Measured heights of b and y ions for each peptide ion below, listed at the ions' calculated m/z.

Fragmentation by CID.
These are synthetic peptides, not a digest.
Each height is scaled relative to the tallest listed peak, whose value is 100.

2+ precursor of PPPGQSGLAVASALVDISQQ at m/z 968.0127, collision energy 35
275.135, 1 y2
362.167, 30 y3
475.251, 7 y4
477.246, 10 b5
564.278, 5 b6
590.278, 55 y5
621.299, 4 b7
689.346, 30 y6
734.383, 22 b8
802.430, 51 y7
805.420, 38 b9
873.468, 37 y8
904.489, 100 b10
960.500, 4 y9
975.526, 15 b11
1031.537, 78 y10
1062.558, 27 b12
1130.605, 25 y11
1133.595, 53 b13
1201.642, 14 y12
1246.679, 37 b14
1314.726, 3 y13
1345.747, 96 b15
1371.748, 5 y14
1458.780, 4 y15
1460.774, 14 b16
1573.858, 55 b17
1643.860, 4 y17
1660.891, 11 b18
1788.949, 5 b19

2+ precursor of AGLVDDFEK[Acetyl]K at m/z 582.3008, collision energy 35
242.150, 23 b3
317.218, 10 y2
341.218, 17 b4
354.682, 1 y5++
446.261, 7 y3
456.245, 9 b5
461.729, 9 y7++
509.248, 2 b9++
518.271, 20 y8++
546.782, 7 y9++
571.272, 6 b6
593.329, 9 y4
708.356, 24 y5
718.341, 5 b7
823.383, 100 y6
847.383, 7 b8
922.452, 39 y7
1017.489, 19 b9
1035.536, 6 y8

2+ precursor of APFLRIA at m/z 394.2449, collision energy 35
169.097, 11 b2
203.139, 1 y2
310.200, 29 y5++
316.166, 7 b3
349.721, 12 b6++
359.240, 100 y3
429.250, 2 b4
472.324, 14 y4
585.351, 3 b5
619.393, 42 y5
698.435, 1 b6
716.445, 2 y6

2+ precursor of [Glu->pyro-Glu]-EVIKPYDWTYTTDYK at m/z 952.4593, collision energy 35
310.176, 14 y2
425.203, 2 y3
452.287, 1 b4
526.251, 4 y4
549.340, 2 b5
627.298, 8 y5
712.403, 5 b6
726.820, 5 y11++
790.362, 23 y6
827.430, 28 b7
847.409, 5 y13++
891.409, 10 y7
1013.509, 3 b8
1077.489, 40 y8
1114.557, 3 b9
1192.516, 11 y9
1277.620, 2 b10
1355.579, 5 y10
1378.668, 2 b11
1452.632, 100 y11
1580.727, 1 y12
1594.742, 31 b13
1757.806, 1 b14

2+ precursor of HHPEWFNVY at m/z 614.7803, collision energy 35
182.081, 1 y1
275.125, 3 b2
281.150, 3 y2
417.688, 1 b6++
474.709, 40 b7++
501.220, 6 b4
524.243, 100 b8++
542.261, 2 y4
687.300, 5 b5
728.340, 2 y5
834.368, 6 b6
948.411, 13 b7
954.436, 2 y7
1047.479, 3 b8

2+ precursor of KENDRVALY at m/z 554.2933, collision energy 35
182.081, 6 y1
258.145, 2 b2
295.165, 8 y2
322.162, 1 b5++
371.696, 2 b6++
407.214, 15 b7++
463.756, 100 b8++
487.215, 12 b4
490.246, 2 y8++
621.372, 18 y5
643.316, 4 b5
736.399, 4 y6
742.384, 6 b6
813.421, 13 b7
850.442, 22 y7
926.505, 8 b8
979.484, 33 y8

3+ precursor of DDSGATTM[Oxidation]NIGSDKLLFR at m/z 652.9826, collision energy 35
231.061, 7 b2
318.093, 4 b3
338.729, 3 y5++
375.115, 2 b4
435.271, 1 y3
439.758, 3 y7++
446.152, 11 b5
468.269, 9 y8++
524.811, 2 y9++
547.199, 5 b6
548.355, 2 y4
581.833, 6 y10++
705.874, 23 y12++
756.398, 100 y13++
791.917, 24 y14++
820.427, 59 y15++
863.943, 53 y16++
935.531, 1 y8